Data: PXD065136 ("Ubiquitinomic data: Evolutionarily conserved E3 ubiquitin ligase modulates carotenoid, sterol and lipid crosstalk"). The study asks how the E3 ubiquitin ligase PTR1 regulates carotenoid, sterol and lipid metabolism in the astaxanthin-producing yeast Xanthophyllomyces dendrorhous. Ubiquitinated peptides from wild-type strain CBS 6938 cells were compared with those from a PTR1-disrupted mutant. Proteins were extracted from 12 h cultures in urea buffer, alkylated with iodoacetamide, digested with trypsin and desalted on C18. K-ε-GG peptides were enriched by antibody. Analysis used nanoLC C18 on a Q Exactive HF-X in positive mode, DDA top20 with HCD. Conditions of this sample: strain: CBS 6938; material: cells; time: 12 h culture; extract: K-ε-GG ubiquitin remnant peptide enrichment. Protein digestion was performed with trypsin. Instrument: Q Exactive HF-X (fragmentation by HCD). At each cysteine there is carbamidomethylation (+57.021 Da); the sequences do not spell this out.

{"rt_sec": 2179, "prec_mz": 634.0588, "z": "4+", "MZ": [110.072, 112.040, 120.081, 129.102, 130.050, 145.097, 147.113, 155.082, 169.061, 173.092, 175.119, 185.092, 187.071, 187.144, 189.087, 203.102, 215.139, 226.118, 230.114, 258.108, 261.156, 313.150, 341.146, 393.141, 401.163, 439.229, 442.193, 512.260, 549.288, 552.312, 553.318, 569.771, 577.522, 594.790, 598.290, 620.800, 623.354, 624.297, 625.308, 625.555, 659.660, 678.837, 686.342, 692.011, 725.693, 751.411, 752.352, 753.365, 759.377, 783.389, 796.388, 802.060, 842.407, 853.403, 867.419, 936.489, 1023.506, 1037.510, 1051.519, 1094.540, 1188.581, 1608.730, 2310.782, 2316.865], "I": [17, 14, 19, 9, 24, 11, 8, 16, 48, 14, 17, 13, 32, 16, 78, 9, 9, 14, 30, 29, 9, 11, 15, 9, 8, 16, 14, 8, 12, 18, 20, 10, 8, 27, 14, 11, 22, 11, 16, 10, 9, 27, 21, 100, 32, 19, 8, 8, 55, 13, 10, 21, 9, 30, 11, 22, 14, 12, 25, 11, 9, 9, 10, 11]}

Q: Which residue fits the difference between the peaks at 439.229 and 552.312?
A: Here the gap is 113.083, a match for leucine or isoleucine (L/I) with its residue mass of 113.084.

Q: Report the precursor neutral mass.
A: Subtract 1.00728 from the m/z and multiply the result by 4: 2532.206 Da.

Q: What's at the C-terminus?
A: Arginine [R].

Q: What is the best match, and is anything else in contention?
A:
- (ac)-SGATTPHRPTEPAHDGQQALYTR	firm

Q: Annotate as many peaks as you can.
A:
mz,ion
110.072,imm(H)
130.050,b_1
145.097,int. AT-CO
155.082,int. AT-H2O
169.061,b_2-H2O
173.092,int. AT
175.119,y_1
185.092,int. TT-H2O
187.071,b_2
203.102,int. TT
230.114,a_3
258.108,b_3
341.146,b_4-H2O
439.229,y_3
442.193,b_5-H2O
552.312,y_4
594.790,y_10(2+)
623.354,y_5
659.660,y_17(3+)
678.837,y_12(2+)
692.011,y_18(3+)
725.693,y_19(3+)
751.411,y_6
759.377,y_20(3+)
802.060,y_22(3+)
842.407,y_15(2+)
936.489,y_8
1037.510,y_18(2+)
1051.519,y_9
1188.581,y_10

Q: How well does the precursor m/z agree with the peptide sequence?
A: The calculated value is m/z 634.0599, and the resulting error is -1.8 ppm.

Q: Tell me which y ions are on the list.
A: y1, y3, y4, y5, y6, y8, y9, y10, y12, y15, y17, y18, y19, y20 and y22.

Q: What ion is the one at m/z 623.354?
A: What appears at m/z 623.354 is y_5, namely the last 5 residues (ALYTR), charge 1+.